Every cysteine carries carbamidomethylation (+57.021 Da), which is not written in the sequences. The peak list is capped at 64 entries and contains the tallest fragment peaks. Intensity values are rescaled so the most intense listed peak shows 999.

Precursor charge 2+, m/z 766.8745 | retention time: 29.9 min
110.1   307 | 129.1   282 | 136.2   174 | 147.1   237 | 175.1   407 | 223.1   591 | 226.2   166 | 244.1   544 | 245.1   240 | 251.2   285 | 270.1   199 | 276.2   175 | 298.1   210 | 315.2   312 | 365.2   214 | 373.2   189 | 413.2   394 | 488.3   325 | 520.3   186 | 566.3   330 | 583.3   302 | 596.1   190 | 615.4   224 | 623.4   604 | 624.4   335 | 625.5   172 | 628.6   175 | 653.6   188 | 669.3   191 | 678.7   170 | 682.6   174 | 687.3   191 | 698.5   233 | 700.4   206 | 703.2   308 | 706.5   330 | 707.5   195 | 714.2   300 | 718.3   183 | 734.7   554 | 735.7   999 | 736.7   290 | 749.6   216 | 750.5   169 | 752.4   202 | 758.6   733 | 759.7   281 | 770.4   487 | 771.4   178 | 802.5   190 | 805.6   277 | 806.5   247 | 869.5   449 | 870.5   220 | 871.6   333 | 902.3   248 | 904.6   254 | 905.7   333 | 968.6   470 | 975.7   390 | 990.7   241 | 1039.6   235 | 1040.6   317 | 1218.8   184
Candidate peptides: {"SYNEAVVM[Oxidation]PLHEK": 0.99}
Molecular formula: C67H105N17O22S | Theoretical neutral mass: 1531.7341 Da | Bonds covered: 10 of 12 | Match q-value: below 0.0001 | Residues whose order the peaks leave open: S1-Y2, P9-L10
Explained peaks: immonium H 110.1, y1-H2O 129.1, immonium Y 136.2, y1 147.1, a2 223.1, b2 251.2, y2 276.2, b3 365.2, y3 413.2, y9²⁺ 520.3, y5 623.4, y6-H2O 752.4, y6 770.4, y6 isotope 771.4, y7 869.5, y7 isotope 870.5, y8 968.6, y9 1039.6

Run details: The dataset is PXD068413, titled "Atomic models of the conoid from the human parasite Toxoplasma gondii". Biological source: Toxoplasma gondii. enzyme=trypsin. Data were collected on Orbitrap Eclipse. Expect fragment mass errors of up to 0.5 m/z.